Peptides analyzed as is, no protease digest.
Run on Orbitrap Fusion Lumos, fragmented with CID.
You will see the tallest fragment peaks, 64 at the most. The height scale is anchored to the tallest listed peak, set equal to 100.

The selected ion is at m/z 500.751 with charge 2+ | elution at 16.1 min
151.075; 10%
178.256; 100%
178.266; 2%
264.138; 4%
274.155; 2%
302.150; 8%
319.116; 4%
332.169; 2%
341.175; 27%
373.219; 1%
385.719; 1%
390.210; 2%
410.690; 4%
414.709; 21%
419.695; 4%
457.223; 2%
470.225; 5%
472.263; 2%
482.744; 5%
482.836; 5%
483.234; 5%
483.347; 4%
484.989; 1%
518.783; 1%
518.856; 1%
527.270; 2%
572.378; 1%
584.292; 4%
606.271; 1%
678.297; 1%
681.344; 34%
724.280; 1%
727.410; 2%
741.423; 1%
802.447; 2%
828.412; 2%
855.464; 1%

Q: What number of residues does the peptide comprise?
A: The peptide has 9 residues.

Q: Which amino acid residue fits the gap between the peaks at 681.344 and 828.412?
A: Between the peaks lies a gap of 147.068, matching phenylalanine (F), for which the residue mass is 147.068.

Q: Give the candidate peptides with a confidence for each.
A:
  ATFPGHSQR - 0.99

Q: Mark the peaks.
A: 681.34 y6; 341.18 y6^2+; 414.71 y7^2+; 302.15 b3-18; 584.29 y5; 264.14 y4^2+; 332.17 y6-18^2+; 527.27 y4; 390.21 y3; 828.41 y7

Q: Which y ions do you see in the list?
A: y3, y4, y5, y6 and y7.